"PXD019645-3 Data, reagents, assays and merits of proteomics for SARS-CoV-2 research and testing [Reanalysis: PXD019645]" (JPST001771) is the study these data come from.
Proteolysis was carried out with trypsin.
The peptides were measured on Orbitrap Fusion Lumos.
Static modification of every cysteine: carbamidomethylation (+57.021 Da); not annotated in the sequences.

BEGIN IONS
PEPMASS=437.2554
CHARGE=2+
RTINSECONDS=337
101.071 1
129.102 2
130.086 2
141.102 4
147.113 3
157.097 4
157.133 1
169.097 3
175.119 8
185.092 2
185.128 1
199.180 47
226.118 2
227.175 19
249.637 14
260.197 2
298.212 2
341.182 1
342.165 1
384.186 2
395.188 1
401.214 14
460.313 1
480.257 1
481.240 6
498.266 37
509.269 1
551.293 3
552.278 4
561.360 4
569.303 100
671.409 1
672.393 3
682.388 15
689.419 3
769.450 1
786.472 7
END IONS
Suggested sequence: SPQTSILK - 90%
Modifications: none
Intensity explained: 11%
Bonds covered: 6 of 7
Measured neutral mass: 872.496 Da
Order not shown by the fragments: S5-I6
Peaks accounted for: 786.472 y7+ | 561.360 y5+ | 157.097 a2+ | 689.419 y6+ | 147.113 y1+ | 672.393 y6-NH3+ | 260.197 y2+ | 130.086 y1-NH3+ | 129.102 y1-H2O+ | 185.092 b2+ | 769.450 y7-NH3+ | 671.409 y6-H2O+ | 460.313 y4+ | 101.071 imm Q